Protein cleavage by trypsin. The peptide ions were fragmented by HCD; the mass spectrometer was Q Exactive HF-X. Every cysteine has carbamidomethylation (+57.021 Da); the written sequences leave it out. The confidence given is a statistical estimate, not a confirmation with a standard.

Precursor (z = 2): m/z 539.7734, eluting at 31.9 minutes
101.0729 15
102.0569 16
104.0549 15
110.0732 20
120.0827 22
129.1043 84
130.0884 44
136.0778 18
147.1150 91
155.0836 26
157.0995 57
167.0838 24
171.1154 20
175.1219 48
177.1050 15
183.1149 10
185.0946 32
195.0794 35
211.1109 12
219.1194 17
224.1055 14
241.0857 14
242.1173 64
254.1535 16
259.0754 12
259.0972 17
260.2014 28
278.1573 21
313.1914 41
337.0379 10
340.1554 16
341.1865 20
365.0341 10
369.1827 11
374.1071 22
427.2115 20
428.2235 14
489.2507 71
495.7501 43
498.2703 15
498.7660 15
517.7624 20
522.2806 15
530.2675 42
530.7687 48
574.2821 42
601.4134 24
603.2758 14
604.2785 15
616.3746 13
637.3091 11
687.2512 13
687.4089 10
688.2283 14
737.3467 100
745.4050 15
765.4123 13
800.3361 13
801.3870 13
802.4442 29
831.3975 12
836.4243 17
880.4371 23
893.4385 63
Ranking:
1) TPDKDMLMK: 98%
Mods: none
Elemental formula: C45H79N11O15S2
Monoisotopic mass: 1077.5199 Da
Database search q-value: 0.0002
Neutral mass: 1077.532 Da
Order not fixed by the main ion series: M6-L7
Matched peaks: 147.1150 -> y1+ | 129.1043 -> y1-H2O+ | 489.2507 -> y8++ | 530.7687 -> precursor-H2O++ | 130.0884 -> y1-NH3+ | 880.4371 -> y7+ | 278.1573 -> y2+ | 171.1154 -> a2+ | 104.0549 -> immonium M | 522.2806 -> y4+ | 801.3870 -> b7+ | 765.4123 -> y6+ | 637.3091 -> y5+
Probable second peptide in the scan: SPGVYFHDR, 2+, precursor 539.27. Ions: 175.1219 -> y1+ | 185.0946 -> b2+ | 242.1173 -> b3+ | 341.1865 -> b4+ | 427.2115 -> y3+ | 574.2821 -> y4+ | 737.3467 -> y5+ | 893.4385 -> y7+